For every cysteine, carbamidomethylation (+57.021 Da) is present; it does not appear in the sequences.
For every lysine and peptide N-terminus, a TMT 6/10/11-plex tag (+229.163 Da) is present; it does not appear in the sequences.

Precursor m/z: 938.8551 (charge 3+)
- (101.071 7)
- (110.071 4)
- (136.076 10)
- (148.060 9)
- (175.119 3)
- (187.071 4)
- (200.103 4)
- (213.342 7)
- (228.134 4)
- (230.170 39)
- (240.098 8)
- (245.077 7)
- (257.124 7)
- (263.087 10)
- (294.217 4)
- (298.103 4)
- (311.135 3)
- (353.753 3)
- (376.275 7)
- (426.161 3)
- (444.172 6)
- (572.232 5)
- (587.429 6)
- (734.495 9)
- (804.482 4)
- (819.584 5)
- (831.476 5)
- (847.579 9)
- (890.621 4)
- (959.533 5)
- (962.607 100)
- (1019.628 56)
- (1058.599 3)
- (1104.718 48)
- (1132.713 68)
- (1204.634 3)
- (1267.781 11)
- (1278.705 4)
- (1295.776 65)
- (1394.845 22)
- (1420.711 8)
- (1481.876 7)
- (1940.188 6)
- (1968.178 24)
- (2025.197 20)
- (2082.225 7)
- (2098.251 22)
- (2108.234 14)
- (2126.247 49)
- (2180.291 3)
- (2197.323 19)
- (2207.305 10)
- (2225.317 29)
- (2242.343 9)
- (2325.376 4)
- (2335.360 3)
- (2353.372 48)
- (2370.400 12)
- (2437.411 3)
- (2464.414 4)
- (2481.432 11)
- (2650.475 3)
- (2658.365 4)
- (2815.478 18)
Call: KFLDGIYVSEKGTVQQADE [near certain, 99%]
Mods: only the fixed ones | Formula: C118[13C]12H207N26[15N]3O39 | Precursor mass error: +0.5 ppm | Bonds covered: 18 of 18 | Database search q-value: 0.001
Identified fragments:
  148.060 y1
  263.087 y2
  1204.634 y9
  1420.711 y11
  587.429 b1
  294.217 b1 2+
  734.495 b2
  847.579 b3
  962.607 b4
  1019.628 b5
  1132.713 b6
  1295.776 b7
  1394.845 b8
  1481.876 b9
  1968.178 b11
  2025.197 b12
  2126.247 b13
  2225.317 b14
  2353.372 b15
  2481.432 b16
  245.077 y2-H2O
  444.172 y4-H2O
  572.232 y5-H2O
  2108.234 b13-H2O
  2207.305 b14-H2O
  2335.360 b15-H2O
  2464.414 b16-NH3
  2650.475 b18-NH3
  819.584 a3
  1104.718 a6
  1267.781 a7
  1940.188 a11
  2098.251 a13
  2197.323 a14
  2325.376 a15
  187.071 int(AD)
  200.103 int(QA)
  228.134 int(VQ)
  257.124 int(QQ)
  101.071 Imm-Q
  136.076 Imm-Y
  230.170 cleaved tag

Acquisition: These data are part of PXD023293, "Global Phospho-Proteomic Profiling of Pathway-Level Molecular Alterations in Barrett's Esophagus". The origin of the sample is Homo sapiens. Sample details: material: esophageal biopsy; multiplexed: Barrett's esophagus, paired adjacent normal and non-Barrett's control biopsies. Enzymatic digestion was performed using trypsin. The measurements were made on Q Exactive HF-X. These are deconvoluted peaks, so an ion of higher charge, the precursor included, can appear at its 1+ m/z.